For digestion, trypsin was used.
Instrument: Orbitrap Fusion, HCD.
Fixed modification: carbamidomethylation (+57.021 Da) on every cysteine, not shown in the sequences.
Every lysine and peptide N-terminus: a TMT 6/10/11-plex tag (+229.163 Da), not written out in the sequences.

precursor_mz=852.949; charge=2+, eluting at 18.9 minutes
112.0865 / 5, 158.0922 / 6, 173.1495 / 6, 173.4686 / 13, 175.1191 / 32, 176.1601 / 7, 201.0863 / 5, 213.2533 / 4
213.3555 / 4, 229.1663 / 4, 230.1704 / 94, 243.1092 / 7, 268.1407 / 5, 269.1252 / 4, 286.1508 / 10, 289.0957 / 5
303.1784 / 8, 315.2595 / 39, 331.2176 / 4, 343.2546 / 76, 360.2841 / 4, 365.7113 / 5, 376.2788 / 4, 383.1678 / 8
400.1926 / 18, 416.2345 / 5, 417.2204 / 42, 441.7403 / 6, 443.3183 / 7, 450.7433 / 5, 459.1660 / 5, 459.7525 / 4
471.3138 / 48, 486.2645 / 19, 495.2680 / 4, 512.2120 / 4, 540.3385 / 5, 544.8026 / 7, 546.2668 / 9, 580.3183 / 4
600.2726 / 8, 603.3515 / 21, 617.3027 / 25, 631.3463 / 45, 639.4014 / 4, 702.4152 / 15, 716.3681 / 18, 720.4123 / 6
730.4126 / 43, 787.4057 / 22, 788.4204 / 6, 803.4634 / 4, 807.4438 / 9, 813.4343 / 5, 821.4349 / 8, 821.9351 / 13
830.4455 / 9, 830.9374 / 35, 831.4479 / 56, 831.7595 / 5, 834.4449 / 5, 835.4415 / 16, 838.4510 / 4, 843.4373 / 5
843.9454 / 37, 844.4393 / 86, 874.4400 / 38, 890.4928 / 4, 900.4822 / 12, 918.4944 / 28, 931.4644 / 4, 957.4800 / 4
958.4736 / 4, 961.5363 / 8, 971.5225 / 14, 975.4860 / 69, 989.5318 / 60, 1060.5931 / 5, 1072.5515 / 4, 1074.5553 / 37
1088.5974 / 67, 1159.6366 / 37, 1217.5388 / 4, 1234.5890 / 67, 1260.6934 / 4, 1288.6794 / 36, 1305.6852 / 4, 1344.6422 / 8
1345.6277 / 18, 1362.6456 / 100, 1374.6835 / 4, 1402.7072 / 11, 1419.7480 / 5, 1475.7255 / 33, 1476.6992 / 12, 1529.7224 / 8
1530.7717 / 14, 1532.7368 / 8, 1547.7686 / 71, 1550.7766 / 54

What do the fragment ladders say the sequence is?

The precursor ion (m/z 852.949, charge 2+) has a neutral mass of 1703.883 Da.

For the y series, read from the C-terminus and start from water plus a proton (19.018):
y1 175.1191: +156.1013 = R
y2 303.1784: +128.0593 = Q
y3 417.2204: +114.0420 = N
y4 546.2668: +129.0464 = E
y5 617.3027: +71.0359 = A
y6 716.3681: +99.0654 = V
y7 787.4057: +71.0376 = A
y8 874.4400: +87.0343 = S
y9 975.4860: +101.0460 = T
y10 1074.5553: +99.0693 = V
y11 1234.5890: +160.0337 = C(+57.02)
y12 1362.6456: +128.0566 = Q
Delta mass, final y ion to intact peptide (MH+): 342.25 = L/I with the terminal +229.16

b-ion ladder, read starting at the N-terminus, from a single proton (1.007):
b1 343.2546: +342.2473 = L/I with the terminal +229.16
b2 471.3138: +128.0592 = Q
b3 631.3463: +160.0325 = C(+57.02)
b4 730.4126: +99.0663 = V
b6 918.4944: +188.0818 = a gap consistent with G + M, or S + T
b7 989.5318: +71.0374 = A
b8 1088.5974: +99.0656 = V
b9 1159.6366: +71.0392 = A
b10 1288.6794: +129.0428 = E
b12 1530.7717: +242.0923 = a gap consistent with N + Q
(MH+ - H2O) less the final b ion: 156.11 = R

The peptide that matches is LQCVTSAVAENQR, with a calculated mass of 1703.883 Da. These steps cannot tell L from I.

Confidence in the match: 99%
Fragment matches: immonium R-NH3 112.0865, y1-NH3 158.0922, y1 175.1191, internal AE 201.0863, tag ion 230.1704, internal NQ 243.1092, y2-NH3 286.1508, internal QC 289.0957, y2 303.1784, a1 315.2595, b1 343.2546, y3-NH3 400.1926, y3 417.2204, a2 443.3183, b2 471.3138, y4 546.2668, y5-NH3 600.2726, a3 603.3515, y5 617.3027, b3 631.3463, a4 702.4152, y6 716.3681, b4 730.4126, y7 787.4057, precursor-H2O++ 843.9454, precursor-NH3++ 844.4393, y8 874.4400, a6 890.4928, b6-H2O 900.4822, b6 918.4944, y9-H2O 957.4800, a7 961.5363, b7-H2O 971.5225, y9 975.4860, b7 989.5318, y10 1074.5553, b8 1088.5974, b9 1159.6366, y11 1234.5890, b10 1288.6794, y12-H2O 1344.6422, y12-NH3 1345.6277, y12 1362.6456, b12 1530.7717